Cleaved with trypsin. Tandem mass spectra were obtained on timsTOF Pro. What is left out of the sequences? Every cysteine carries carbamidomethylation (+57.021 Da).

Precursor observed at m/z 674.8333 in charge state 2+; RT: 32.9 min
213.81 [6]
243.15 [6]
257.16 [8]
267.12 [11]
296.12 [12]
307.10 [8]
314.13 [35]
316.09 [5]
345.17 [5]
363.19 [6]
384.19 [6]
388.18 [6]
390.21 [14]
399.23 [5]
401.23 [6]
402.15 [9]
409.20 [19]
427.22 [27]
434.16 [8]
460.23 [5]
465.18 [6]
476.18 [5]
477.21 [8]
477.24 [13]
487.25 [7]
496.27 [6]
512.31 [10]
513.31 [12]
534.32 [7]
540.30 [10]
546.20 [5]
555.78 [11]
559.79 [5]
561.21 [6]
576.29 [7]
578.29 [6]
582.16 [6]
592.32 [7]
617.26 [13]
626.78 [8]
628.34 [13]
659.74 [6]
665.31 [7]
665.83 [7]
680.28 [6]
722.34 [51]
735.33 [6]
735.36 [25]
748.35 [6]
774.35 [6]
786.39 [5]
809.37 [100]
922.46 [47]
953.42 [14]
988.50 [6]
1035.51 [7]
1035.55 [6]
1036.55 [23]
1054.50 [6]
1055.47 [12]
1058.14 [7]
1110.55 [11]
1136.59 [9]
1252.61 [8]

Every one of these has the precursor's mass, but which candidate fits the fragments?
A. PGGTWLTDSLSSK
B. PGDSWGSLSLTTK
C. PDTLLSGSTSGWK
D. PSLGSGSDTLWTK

Pick C, PDTLLSGSTSGWK. Matched b and y ion counts: 1 for A, 0 for B, 12 for C and 0 for D.

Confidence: 99%
Fragment matches:
m/z 390.21: y3
m/z 477.24: y4
m/z 578.29: y5
m/z 665.31: y6
m/z 722.34: y7
m/z 809.37: y8
m/z 922.46: y9
m/z 1035.55: y10
m/z 1136.59: y11
m/z 314.13: b3
m/z 427.22: b4
m/z 540.30: b5
m/z 460.23: y4-17
m/z 559.79: y11-18^2+
m/z 296.12: b3-18
m/z 409.20: b4-18
m/z 665.83: p-18^2+
m/z 345.17: internal LSGS